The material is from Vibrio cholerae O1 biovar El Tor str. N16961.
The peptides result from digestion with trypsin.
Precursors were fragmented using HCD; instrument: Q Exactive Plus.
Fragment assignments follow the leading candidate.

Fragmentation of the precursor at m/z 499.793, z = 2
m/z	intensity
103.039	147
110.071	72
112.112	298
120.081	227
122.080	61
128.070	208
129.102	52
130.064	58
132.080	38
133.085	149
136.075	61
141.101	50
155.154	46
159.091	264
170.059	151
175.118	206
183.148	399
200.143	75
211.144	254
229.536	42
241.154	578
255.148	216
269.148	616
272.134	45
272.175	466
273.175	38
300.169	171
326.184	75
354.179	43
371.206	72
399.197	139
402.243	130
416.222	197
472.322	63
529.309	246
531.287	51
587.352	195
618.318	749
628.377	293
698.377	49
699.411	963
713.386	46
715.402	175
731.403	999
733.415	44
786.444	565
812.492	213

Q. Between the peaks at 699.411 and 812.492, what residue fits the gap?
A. Peak-to-peak difference 113.081; matches leucine or isoleucine (L/I), residue mass 113.084.

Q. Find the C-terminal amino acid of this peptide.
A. Arginine (R).

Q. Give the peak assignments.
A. 175.118 = y1 +R | 416.222 = y4 +PGS | 529.309 = y5 +L | 628.377 = y6 +V | 699.411 = y7 +A | 812.492 = y8 +L | 300.169 = b2 +WL | 371.206 = b3 +A | 399.197 = y4-NH3 | 272.175 = a2 | 159.091 = imm(W)

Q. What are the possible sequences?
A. WLAVLPGSR (99%)